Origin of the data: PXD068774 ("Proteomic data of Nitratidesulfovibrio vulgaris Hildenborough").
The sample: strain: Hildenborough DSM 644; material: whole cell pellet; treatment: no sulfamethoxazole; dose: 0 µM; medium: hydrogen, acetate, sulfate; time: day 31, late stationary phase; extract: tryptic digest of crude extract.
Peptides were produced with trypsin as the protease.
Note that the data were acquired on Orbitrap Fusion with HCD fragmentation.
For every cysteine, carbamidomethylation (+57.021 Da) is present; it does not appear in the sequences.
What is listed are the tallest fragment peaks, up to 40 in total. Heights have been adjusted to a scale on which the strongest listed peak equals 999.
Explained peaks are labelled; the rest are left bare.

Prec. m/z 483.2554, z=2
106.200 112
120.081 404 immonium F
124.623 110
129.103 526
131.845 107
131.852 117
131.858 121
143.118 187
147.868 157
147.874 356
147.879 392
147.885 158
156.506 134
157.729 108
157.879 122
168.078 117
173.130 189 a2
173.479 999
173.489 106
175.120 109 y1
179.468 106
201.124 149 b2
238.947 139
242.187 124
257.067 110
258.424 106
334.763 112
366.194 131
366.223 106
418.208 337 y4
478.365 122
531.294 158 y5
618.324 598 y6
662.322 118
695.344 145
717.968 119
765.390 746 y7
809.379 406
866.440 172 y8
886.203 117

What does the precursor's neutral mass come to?
964.496 Da. Working: subtract the proton mass 1.00728 from the m/z, then multiply by 2.

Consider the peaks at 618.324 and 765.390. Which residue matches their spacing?
The interval measures 147.066 and matches phenylalanine (F), residue mass 147.068.

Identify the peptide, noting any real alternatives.
- VTFSLGADR: 0.99

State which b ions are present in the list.
b2.

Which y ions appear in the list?
y1, y4, y5, y6, y7 and y8.

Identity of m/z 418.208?
The peak at m/z 418.208 comes from y4, that is, the last 4 residues (GADR), charge 1+.